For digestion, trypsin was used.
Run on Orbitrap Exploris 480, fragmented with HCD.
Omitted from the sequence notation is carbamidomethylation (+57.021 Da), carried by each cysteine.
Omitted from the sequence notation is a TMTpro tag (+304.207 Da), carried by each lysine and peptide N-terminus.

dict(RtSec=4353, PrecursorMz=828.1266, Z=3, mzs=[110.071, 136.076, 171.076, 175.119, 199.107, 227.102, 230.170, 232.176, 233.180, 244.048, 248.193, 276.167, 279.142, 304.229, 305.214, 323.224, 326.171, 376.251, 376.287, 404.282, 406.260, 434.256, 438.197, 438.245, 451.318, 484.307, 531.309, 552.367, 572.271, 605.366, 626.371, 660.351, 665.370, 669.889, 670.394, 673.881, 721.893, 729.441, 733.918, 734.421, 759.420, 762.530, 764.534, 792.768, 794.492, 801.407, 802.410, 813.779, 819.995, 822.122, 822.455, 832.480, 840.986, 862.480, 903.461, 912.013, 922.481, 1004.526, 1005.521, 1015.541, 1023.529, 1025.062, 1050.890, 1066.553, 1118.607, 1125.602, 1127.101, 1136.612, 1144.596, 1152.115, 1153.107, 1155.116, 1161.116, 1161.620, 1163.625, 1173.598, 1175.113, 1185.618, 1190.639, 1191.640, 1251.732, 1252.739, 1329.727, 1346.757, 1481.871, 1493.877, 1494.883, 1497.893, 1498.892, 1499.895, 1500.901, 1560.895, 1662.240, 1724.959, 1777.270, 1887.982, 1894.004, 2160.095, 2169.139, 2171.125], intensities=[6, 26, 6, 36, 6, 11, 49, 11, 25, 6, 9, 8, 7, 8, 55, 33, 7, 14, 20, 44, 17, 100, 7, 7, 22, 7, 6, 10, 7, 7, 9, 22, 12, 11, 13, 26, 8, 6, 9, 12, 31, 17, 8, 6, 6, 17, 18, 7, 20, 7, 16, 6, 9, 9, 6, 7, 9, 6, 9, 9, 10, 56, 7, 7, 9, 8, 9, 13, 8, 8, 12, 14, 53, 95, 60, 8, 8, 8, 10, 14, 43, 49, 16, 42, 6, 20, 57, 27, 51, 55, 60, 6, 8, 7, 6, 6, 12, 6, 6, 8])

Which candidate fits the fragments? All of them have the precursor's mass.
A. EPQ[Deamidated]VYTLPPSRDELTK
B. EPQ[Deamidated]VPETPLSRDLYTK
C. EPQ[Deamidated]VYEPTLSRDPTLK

The answer is A, EPQ[Deamidated]VYTLPPSRDELTK. For the b and y ions, the match counts are 16 for A, 9 for B and 10 for C.

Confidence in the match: 99%
Ion assignments: 451.318: y1 +K; 552.367: y2 +T; 794.492: y4 +EL; 1346.757: y9; 673.881: y9^2; 1560.895: y11 +TL; 862.480: y12^2 +Y; 912.013: y13^2 +V; 1025.062: y15^2 +PQ[Deamidated]; 434.256: b1 +E; 531.309: b2 +P; 660.351: b3 +Q[Deamidated]; 759.420: b4 +V; 922.481: b5 +Y; 1023.529: b6 +T; 1136.612: b7 +L; 1329.727: y9-NH3; 665.370: y9-NH3^2; 1005.521: b6-H2O; 1118.607: b7-H2O; 406.260: a1; 822.122: parent-H2O^3; 822.455: parent-NH3^3; 326.171: internal-PQ[Deamidated]V; 438.245: internal-PPSR; 136.076: imm Y; 305.214: cleaved tag